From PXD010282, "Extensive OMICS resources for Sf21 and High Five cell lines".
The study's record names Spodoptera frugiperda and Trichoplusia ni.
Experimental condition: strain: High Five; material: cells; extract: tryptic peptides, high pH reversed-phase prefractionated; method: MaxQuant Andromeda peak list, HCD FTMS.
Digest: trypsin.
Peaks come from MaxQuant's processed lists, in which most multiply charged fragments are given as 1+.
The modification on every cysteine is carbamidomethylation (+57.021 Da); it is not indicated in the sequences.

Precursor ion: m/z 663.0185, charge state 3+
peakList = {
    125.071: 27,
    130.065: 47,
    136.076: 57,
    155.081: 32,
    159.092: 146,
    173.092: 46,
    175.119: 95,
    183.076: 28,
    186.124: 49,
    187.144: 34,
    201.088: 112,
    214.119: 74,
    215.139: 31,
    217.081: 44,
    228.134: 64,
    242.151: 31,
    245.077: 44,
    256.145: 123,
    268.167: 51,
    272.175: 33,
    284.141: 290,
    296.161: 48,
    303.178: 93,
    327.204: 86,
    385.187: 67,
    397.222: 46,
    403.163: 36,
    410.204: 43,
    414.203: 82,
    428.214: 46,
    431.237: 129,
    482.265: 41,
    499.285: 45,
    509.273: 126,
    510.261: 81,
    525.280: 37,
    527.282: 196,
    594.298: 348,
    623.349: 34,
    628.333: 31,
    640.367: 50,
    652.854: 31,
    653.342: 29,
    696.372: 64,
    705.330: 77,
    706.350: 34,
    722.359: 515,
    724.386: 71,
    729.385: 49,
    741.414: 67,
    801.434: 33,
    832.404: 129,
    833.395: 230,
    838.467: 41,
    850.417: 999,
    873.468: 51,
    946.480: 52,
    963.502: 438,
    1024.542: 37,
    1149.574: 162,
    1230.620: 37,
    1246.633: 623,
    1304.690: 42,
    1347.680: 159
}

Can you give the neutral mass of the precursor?
It is 1986.034 Da, since (m/z − 1.00728) × 3 gives that value.

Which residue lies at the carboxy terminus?
That is arginine (R).

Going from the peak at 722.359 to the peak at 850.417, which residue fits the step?
The step is 128.058; glutamine (Q) has residue mass 128.059 and matches it.

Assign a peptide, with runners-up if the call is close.
EAINVITPWIQQYQQR
Confidence in the match: confident, 99%

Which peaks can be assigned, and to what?
136.076 = imm. Y, 159.092 = imm. W, 173.092 = a2, 175.119 = y1, 183.076 = b2-18, 186.124 = int(NV-28), 187.144 = int(IT-28), 201.088 = b2, 214.119 = int(NV), 215.139 = int(IT), 228.134 = int(IN), 242.151 = int(IQ), 256.145 = int(PW-28), 284.141 = int(PW), 296.161 = b3-18, 303.178 = y2, 327.204 = int(INV), 385.187 = int(TPW), 397.222 = int(PWI), 410.204 = b4-18, 428.214 = b4, 431.237 = y3, 499.285 = a5, 509.273 = b5-18, 510.261 = b5-17, 525.280 = int(PWIQ), 527.282 = b5, 594.298 = y4, 640.367 = b6, 653.342 = int(PWIQQ), 705.330 = y5-17, 722.359 = y5, 724.386 = b7-17, 741.414 = b7, 833.395 = y6-17, 838.467 = b8, 850.417 = y6, 946.480 = y7-17, 963.502 = y7, 1024.542 = b9, 1149.574 = y8, 1246.633 = y9, 1347.680 = y10

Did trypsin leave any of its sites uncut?
No missed cleavages.